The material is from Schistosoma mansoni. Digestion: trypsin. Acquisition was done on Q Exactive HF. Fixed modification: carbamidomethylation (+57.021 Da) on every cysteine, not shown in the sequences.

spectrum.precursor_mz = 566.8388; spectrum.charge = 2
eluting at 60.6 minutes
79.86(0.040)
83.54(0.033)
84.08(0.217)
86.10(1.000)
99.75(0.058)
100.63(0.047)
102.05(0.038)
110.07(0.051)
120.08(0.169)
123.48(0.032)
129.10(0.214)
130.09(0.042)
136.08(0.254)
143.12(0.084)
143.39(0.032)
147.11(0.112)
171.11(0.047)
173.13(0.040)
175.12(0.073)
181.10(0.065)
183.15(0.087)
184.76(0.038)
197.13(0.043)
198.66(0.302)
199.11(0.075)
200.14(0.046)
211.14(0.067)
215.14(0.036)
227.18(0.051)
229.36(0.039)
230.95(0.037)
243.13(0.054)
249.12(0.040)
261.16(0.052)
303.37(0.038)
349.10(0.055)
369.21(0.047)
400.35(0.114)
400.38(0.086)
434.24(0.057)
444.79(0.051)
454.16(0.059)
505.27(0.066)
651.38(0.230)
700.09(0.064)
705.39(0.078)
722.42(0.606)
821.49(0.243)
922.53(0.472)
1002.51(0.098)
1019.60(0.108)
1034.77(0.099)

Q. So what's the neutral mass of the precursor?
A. 1131.663 Da, calculated as (m/z − 1.00728) × 2.

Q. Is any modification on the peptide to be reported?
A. None.

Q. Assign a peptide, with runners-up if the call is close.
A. LPTVASIIYR, 99%

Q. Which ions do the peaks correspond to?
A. 86.10 imm. L/I, 136.08 imm. Y, 143.12 VA-CO internal, 171.11 VA internal, 175.12 y1, 181.10 PT-H2O internal, 183.15 a2, 199.11 PT internal, 211.14 b2, 227.18 II internal, 369.21 PTVA internal, 434.24 y3-NH3, 651.38 y5, 705.39 y6-NH3, 722.42 y6, 821.49 y7, 922.53 y8, 1019.60 y9

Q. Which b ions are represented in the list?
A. b2.